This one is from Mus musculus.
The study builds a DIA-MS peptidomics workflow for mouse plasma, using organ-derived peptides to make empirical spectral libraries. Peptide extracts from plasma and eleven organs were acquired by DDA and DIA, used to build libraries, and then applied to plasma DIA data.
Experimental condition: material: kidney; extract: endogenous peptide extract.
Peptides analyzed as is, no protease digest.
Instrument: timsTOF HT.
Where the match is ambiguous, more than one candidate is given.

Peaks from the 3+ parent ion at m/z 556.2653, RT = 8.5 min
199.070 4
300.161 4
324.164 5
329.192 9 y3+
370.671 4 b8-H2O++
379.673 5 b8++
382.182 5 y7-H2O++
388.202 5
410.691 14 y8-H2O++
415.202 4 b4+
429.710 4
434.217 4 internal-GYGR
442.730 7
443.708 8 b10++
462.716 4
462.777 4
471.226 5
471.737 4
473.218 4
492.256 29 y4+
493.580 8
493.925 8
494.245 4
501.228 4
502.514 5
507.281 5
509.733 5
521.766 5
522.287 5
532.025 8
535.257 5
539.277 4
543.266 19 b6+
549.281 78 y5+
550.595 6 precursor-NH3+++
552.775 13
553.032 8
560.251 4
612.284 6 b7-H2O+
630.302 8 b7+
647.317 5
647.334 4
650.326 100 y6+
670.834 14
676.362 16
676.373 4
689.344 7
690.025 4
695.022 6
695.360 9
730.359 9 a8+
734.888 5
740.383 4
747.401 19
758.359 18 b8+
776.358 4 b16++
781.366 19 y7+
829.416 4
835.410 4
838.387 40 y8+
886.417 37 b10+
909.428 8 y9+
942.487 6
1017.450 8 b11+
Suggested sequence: GSNRGASQAGMTGYGRP (prob. 99%)
Elemental formula: C66H107N25O24S
Precursor mass error: +5.9 ppm
Share of listed intensity explained: 64%
Cleavages seen: 11 of 16
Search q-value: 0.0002
Source protein: Transgelin (Tagln, P37804)
Position in protein: 180-196
Precursor neutral mass: 1665.774 Da
Residues whose order the peaks leave open: G1-R4, G5-A6, G15-R16